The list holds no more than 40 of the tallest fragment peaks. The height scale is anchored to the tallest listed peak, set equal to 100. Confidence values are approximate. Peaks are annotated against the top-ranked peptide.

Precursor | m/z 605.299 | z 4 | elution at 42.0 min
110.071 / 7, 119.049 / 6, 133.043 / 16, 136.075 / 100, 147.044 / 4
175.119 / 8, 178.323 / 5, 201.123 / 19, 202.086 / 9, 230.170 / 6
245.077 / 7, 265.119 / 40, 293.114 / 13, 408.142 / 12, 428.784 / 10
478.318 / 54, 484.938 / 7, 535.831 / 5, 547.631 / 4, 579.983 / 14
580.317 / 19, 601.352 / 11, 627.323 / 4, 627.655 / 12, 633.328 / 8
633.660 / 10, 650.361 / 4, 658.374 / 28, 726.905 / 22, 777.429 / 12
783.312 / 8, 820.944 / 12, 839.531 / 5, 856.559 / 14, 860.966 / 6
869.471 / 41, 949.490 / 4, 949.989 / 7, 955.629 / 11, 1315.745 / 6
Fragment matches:
- imm. H, 110.071
- imm. C(cam), 133.043
- imm. Y, 136.075
- y1, 175.119
- whole tag, 230.170
- int. ED, 245.077
- a2, 265.119
- b2, 293.114
- b3, 408.142
- y5++, 428.784
- y6++, 478.318
- y10+++, 484.938
- y7++, 535.831
- y12+++, 547.631
- y13+++, 579.983
- y13+++ 13C, 580.317
- y8++, 601.352
- y14+++, 633.328
- y14+++ 13C, 633.660
- y9++, 658.374
- y10++, 726.905
- y11++, 777.429
- y12++, 820.944
- y5-NH3, 839.531
- y5, 856.559
- y13++, 869.471
- y14++, 949.490
- y14++ 13C, 949.989
- y6, 955.629
- y9, 1315.745
Possible sequences:
1) YEDIC(cam)PSTHNMDVPNIK(tmt)R (99%)
Mods: carbamidomethylation on C5 and a TMT 6/10/11-plex tag on K17
Chemical formula: C100[13C]4H165N28[15N]O33S2
Calculated mass: 2417.1671 Da
Intensity explained: 87%
Bonds covered: 13 of 17
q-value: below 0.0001
Neutral mass: 2417.167 Da

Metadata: The sample comes from Homo sapiens. Sample conditions: material: cultured cells. Proteins were digested with trypsin. Fragment spectra were generated by HCD and measured on Orbitrap Fusion Lumos.